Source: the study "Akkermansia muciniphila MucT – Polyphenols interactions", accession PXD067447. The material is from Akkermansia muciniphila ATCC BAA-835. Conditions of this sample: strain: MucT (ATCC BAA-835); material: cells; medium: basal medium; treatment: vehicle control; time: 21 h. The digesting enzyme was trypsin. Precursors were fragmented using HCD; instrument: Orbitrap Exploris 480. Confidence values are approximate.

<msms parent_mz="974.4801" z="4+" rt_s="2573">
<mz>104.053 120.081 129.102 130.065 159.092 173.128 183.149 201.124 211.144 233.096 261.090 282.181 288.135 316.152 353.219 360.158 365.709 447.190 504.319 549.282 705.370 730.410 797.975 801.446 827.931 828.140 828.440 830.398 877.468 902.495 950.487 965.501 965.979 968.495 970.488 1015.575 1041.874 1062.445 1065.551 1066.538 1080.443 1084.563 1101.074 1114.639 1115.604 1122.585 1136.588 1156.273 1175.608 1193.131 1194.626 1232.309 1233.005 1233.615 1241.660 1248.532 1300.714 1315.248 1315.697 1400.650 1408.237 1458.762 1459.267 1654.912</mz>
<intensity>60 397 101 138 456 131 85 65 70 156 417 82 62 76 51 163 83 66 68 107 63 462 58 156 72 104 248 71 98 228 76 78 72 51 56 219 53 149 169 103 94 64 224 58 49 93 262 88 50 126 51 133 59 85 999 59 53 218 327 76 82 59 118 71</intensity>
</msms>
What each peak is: y5+ 504.319, y7+ +PE 730.410, y7++ 365.709, y8+ +A 801.446, y9+ +T 902.495, y10+ +I 1015.575, y11+ +V 1114.639, y12+ +W 1300.714, y15+ +PKE 1654.912, y19++ 1065.551, y20++ +A 1101.074, y21++ +A 1136.588, y22++ +L 1193.131, y23++ +P 1241.660, y25++ +WF 1408.237, y26++ +T 1458.762, b2+ +ME 261.090, b3+ +V 360.158, b4+ +S 447.190, b11+ 1080.443, y1-H2O+ 129.102, y2-NH3+ 201.124, b11-H2O+ 1062.445, b12-H2O+ 1248.532, a2+ 233.096, int. PL-CO 183.149, int. PL 211.144, int. PLA 282.181, int. TW 288.135, int. EVS 316.152, int. PLAA 353.219, M immonium 104.053, F immonium 120.081, W immonium 159.092, y26++ M+1 1459.267
Best hit: MEVSTSTDGATWFPLAATENMPKEWVITAPEGTKAK
Confidence: confident, 99%
Not ruled out: none
Modifications: none
Chemical formula: C173H268N42O56S2
Calculated mass: 3893.8856 Da
Bonds covered: 18 of 35
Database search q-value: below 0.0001